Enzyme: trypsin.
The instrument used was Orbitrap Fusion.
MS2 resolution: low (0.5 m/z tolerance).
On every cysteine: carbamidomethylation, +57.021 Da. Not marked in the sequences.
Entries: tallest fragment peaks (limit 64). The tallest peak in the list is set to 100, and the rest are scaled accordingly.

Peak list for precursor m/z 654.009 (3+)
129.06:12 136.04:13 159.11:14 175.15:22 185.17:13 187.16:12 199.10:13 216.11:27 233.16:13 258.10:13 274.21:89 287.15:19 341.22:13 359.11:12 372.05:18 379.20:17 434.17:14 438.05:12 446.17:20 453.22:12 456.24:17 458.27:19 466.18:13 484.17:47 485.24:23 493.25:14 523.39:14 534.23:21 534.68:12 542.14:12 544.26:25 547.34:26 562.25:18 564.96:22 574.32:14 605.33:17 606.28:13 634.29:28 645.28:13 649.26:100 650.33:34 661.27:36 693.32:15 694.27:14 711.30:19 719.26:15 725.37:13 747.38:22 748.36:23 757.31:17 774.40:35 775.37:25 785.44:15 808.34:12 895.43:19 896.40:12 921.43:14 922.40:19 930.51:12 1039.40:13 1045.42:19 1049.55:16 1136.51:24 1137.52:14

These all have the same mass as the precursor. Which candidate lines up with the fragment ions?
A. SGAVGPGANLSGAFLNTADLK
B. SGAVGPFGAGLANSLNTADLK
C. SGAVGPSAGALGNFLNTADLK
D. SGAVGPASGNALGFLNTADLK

Candidate A, SGAVGPGANLSGAFLNTADLK. b and y ions matched to peaks: 12 for A, 8 for B, 9 for C and 10 for D.

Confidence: secure
Fragment ions: y1-H2O (129.06); b3 (216.11); y5 2+ (274.21); a4 (287.15); y4 (446.17); b11 2+ (456.24); y5 (547.34); y6 (661.27); b9-H2O (693.32); b9 (711.30); y7 (774.40); y8 (921.43); b13 (1039.40); y10 (1049.55); y11 (1136.51); y11 isotope (1137.52)